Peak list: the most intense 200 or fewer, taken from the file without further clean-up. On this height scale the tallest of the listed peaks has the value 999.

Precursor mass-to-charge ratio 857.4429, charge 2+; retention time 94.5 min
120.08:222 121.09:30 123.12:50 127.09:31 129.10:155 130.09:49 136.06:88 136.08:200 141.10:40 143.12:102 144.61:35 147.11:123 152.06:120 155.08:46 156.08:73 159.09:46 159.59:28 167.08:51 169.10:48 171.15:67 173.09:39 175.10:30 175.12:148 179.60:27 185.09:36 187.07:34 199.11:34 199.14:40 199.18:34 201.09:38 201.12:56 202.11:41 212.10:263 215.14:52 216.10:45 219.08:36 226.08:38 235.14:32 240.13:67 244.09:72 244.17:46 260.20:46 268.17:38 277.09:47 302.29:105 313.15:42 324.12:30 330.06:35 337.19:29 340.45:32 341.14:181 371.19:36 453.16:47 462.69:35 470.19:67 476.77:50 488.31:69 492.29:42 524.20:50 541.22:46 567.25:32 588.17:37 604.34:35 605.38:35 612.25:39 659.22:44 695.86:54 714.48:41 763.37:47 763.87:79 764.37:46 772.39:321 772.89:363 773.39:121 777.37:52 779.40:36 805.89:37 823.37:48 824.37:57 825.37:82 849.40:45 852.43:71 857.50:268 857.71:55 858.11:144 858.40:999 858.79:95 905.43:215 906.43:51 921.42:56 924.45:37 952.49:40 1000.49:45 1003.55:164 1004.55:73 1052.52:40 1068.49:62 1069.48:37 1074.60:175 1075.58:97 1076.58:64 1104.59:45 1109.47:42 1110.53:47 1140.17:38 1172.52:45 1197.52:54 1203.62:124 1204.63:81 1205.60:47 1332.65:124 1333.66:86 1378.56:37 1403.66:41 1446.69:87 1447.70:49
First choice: GIPNEEACDALIDLIK (0.99)
Modified residues: none | Formula: C74H124N18O26S | Precursor error: +3.4 ppm | Share of listed intensity explained: 24% | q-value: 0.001 | Protein: 4-hydroxy-3-methylbut-2-en-1-yl diphosphate synthase (ferredoxin), chloroplastic (HDS, D7FRY5) | Location: 662-677 | Taxon: Ectocarpus siliculosus | Residues the ladder does not order: G1-I2, N4-E5, E6-A7, C8-A10, D13-L14
Peaks accounted for:
- y1, 147.11
- y2, 260.20
- y4, 488.31
- y6, 714.48
- y9, 1003.55
- y11, 1203.62
- y14++, 772.39
- b3, 268.17
- y1-H2O, 129.10
- y1-NH3, 130.09
- y14-NH3++, 763.87
- a2, 143.12
- internal-PNE, 341.14
- internal-PNEE, 470.19
- y14-NH3++ iso1, 764.37
- y14++ iso1, 772.89
- y14++ iso2, 773.39
- y9 iso1, 1004.55
- y11 iso1, 1204.63

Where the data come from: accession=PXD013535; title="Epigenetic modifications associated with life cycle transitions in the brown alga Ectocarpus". The sample analysed here came from Ectocarpus siliculosus. Sample conditions: strain: Ec32; material: histones from isolated nuclei; extract: acid-extracted histones, SDS-PAGE gel band, protease digest. The digestion used trypsin. Instrument: Q Exactive HF-X; fragmentation: HCD.